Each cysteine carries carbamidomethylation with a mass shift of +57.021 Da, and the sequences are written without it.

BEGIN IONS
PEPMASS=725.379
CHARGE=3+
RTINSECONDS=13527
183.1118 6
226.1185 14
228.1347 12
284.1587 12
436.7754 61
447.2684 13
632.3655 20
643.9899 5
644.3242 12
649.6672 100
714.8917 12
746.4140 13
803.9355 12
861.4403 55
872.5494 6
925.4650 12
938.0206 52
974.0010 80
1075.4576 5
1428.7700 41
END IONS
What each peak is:
226.12  int. PQ
228.13  b2
436.78  y7 2+
632.37  y10 2+
649.67  y16 3+
746.41  y12 2+
803.94  y13 2+
861.44  y14 2+
872.55  y7
925.47  y15 2+
974.00  y16 2+
Interpretation: LNPQDDLDYLDIPAFLRR
Confidence: 90%
Molecular formula: C98H152N26O30 | Calculated mass: 2173.1168 Da | Matched intensity: 71% | Source protein: Cell division protein FtsZ (ftsZ, Q59692) | Protein positions: 378-395 | Order taken from the database: L1-N2, L7-D8, Y9-D11, I12-R18

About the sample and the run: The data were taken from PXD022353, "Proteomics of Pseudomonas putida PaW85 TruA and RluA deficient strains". The sample was obtained from Pseudomonas putida KT2440. Sample conditions: strain: PaW85 (KT2440 isogenic); material: whole cells; genotype: truA deletion; medium: M9 glucose + casamino acids; time: mid-log phase. The peptides result from digestion with trypsin. Measured on LTQ Orbitrap XL.